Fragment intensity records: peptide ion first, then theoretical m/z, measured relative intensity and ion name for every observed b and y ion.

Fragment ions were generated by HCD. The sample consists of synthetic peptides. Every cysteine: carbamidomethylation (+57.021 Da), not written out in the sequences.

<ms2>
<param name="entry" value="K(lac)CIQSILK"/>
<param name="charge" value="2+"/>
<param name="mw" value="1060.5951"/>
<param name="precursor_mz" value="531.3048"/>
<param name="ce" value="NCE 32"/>
<mz_array>147.113 260.197 373.281 460.313 474.238 588.372 602.297 701.456 802.413 861.486 915.497</mz_array>
<intensity_array>100 48 7 37 1 35 1 100 1 1 1</intensity_array>
<ann>"y1" "y2" "y3" "y4" "b3" "y5" "b4" "y6" "b6" "y7" "b7"</ann>
</ms2>

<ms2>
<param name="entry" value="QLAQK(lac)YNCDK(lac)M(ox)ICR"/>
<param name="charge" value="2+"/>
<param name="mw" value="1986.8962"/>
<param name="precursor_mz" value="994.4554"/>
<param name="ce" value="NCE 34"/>
<mz_array>175.119 242.150 313.187 441.246 1184.486 1193.526 1540.677</mz_array>
<intensity_array>49 57 93 22 43 12 100</intensity_array>
<ann>"y1" "b2" "b3" "b4" "y8" "b9" "b11"</ann>
</ms2>

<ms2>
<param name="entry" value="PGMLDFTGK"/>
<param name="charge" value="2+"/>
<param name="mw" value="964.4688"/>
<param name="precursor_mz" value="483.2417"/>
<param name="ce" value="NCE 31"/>
<mz_array>147.113 155.081 204.134 286.122 305.182 399.206 406.205 434.715 452.250 514.233 567.277 661.301 680.361 762.349 811.402 819.371 868.423</mz_array>
<intensity_array>24 84 36 36 31 10 1 1 32 13 34 3 36 1 34 1 100</intensity_array>
<ann>"y1" "b2" "y2" "b3" "y3" "b4" "y7²⁺" "y8²⁺" "y4" "b5" "y5" "b6" "y6" "b7" "y7" "b8" "y8"</ann>
</ms2>

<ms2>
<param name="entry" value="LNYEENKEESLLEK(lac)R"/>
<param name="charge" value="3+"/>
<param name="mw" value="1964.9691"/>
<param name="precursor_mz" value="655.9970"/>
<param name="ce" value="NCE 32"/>
<mz_array>175.119 228.134 375.235 391.198 446.214 504.278 510.735 538.285 602.333 617.362 618.773 659.354 675.315 723.875 730.446 731.857 763.326 788.397 817.478 869.928 926.950 946.520 1075.563 1203.658 1317.701</mz_array>
<intensity_array>100 61 13 10 5 51 3 2 5 45 7 14 2 23 13 10 3 19 28 42 47 25 8 7 8</intensity_array>
<ann>"y1" "b2" "y2" "b3" "b7²⁺" "y3" "b8²⁺" "y8²⁺" "y9²⁺" "y4" "b10²⁺" "y10²⁺" "b11²⁺" "y11²⁺" "y5" "b12²⁺" "b6" "y12²⁺" "y6" "y13²⁺" "y14²⁺" "y7" "y8" "y9" "y10"</ann>
</ms2>

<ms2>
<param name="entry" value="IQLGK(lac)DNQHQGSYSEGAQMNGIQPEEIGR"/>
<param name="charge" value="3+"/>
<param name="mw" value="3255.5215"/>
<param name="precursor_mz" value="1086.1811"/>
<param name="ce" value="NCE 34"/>
<mz_array>175.119 232.140 242.150 345.224 474.267 700.362 828.421 998.527</mz_array>
<intensity_array>58 17 82 22 23 100 43 85</intensity_array>
<ann>"y1" "y2" "b2" "y3" "y4" "y6" "y7" "y9"</ann>
</ms2>

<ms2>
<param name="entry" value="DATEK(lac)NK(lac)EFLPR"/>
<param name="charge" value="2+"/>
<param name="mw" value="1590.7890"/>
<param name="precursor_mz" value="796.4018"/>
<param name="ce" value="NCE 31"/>
<mz_array>175.119 187.071 272.172 288.119 385.256 466.222 532.324 588.325 617.278 661.367 731.321 861.483 975.526 1060.479 1175.642 1304.684 1405.732</mz_array>
<intensity_array>100 36 49 18 26 2 13 5 6 11 2 14 33 5 11 8 2</intensity_array>
<ann>"y1" "b2" "y2" "b3" "y3" "b7²⁺" "y4" "y8²⁺" "b5" "y5" "b6" "y6" "y7" "b8" "y8" "y9" "y10"</ann>
</ms2>

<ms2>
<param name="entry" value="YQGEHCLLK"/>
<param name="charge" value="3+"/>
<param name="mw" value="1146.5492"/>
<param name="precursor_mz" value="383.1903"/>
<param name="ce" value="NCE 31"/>
<mz_array>147.113 187.144 260.197 267.159 292.129 308.130 335.689 373.281 388.145 400.210 428.721 478.193 492.750 533.312 615.252 670.370 775.283 799.413 888.367</mz_array>
<intensity_array>100 2 18 1 16 4 26 11 4 2 77 2 10 23 3 16 1 4 2</intensity_array>
<ann>"y1" "y3²⁺" "y2" "y4²⁺" "b2" "b5²⁺" "y5²⁺" "y3" "b6²⁺" "y6²⁺" "y7²⁺" "b4" "y8²⁺" "y4" "b5" "y5" "b6" "y6" "b7"</ann>
</ms2>

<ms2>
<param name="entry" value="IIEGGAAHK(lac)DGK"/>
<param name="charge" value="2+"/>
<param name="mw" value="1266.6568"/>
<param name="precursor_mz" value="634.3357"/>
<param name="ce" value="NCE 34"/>
<mz_array>147.113 204.134 227.175 456.730 519.277 521.252 577.794 656.336 727.373 798.410 855.432 912.453 1041.496 1064.537 1154.580</mz_array>
<intensity_array>7 13 50 14 21 24 17 21 14 10 15 60 100 7 13</intensity_array>
<ann>"y1" "y2" "b2" "y9²⁺" "y4" "y10²⁺" "y11²⁺" "y5" "y6" "y7" "y8" "y9" "y10" "b10" "y11"</ann>
</ms2>

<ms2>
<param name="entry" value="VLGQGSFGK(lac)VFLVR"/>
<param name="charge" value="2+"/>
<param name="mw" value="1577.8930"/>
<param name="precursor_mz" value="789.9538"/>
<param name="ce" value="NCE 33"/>
<mz_array>175.119 213.160 270.181 274.187 387.271 398.240 534.340 633.408 833.524 890.546 1037.614 1124.646 1181.668 1309.726 1366.748</mz_array>
<intensity_array>38 49 7 13 16 4 38 31 14 65 43 28 100 9 59</intensity_array>
<ann>"y1" "b2" "b3" "y2" "y3" "b4" "y4" "y5" "y6" "y7" "y8" "y9" "y10" "y11" "y12"</ann>
</ms2>

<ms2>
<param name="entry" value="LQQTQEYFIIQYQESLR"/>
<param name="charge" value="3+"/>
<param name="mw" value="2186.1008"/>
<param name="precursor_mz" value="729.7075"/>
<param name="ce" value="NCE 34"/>
<mz_array>175.119 242.150 288.203 504.278 632.336 795.400 923.458</mz_array>
<intensity_array>100 35 17 21 31 41 41</intensity_array>
<ann>"y1" "b2" "y2" "y4" "y5" "y6" "y7"</ann>
</ms2>